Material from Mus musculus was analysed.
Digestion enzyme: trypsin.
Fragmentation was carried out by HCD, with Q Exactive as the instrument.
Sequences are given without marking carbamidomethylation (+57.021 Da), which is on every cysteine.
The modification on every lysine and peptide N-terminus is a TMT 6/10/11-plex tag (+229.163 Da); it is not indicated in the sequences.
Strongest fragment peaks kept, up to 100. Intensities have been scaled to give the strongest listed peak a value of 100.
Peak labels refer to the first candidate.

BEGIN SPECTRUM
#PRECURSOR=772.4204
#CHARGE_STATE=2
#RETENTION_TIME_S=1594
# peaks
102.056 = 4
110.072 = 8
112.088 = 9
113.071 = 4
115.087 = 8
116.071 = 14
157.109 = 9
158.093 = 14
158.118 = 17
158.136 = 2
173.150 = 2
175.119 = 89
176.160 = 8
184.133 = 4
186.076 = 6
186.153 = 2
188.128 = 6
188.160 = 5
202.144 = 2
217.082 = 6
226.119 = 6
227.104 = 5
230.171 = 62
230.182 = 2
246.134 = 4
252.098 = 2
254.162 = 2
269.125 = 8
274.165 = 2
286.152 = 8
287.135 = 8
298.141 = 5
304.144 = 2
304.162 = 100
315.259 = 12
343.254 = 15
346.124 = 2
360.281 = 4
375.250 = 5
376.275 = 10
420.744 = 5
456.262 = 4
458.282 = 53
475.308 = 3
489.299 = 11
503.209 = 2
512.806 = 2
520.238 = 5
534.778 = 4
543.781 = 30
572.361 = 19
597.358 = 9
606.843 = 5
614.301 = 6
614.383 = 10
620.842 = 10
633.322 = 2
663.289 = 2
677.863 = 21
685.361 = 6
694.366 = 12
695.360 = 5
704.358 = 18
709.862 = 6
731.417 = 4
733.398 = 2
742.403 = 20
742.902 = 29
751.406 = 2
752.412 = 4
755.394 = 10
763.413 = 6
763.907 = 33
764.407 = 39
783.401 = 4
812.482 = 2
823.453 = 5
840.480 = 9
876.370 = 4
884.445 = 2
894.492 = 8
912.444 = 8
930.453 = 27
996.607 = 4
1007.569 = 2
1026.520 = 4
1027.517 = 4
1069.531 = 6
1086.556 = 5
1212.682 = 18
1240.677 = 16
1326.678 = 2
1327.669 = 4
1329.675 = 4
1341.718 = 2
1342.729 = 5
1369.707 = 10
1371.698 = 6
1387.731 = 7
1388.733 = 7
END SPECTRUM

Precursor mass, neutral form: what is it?
1542.826 Da, obtained as 2 × (m/z − 1.00728).

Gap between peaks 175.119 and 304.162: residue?
Between the peaks lies a gap of 129.043, matching glutamate (E), for which the residue mass is 129.043.

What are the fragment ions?
102.056  imm E
112.088  imm R-NH3
157.109  y1-H2O
158.093  y1-NH3
175.119  y1
217.082  internal SE
227.104  internal PE
230.171  intact tag
254.162  internal RP
286.152  y2-H2O
287.135  y2-NH3
298.141  internal PEA
304.162  y2
315.259  a1
343.254  b1
346.124  internal SEE
420.744  b5++
456.262  b6++
458.282  b2
503.209  y4-NH3
512.806  b7++
520.238  y4
534.778  y9-H2O++
543.781  y9++
597.358  b3-NH3
614.383  b3
620.842  b9++
633.322  y5
685.361  b10++
704.358  y6
763.413  precursor-H2O++
763.907  precursor-NH3++
764.407  precursor-NH3++ isotope
812.482  a5
823.453  b5-NH3
840.480  b5
894.492  b6-NH3
912.444  y8-H2O
930.453  y8
1007.569  b7-NH3
1069.531  y9-NH3
1086.556  y9
1212.682  a9
1240.677  b9
1341.718  a10
1369.707  b10

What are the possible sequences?
IDRPEAISEER
Estimated confidence: almost certain

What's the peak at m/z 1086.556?
m/z: 1086.556 | Ion: y9 | Description: the last 9 residues (RPEAISEER), charge 1+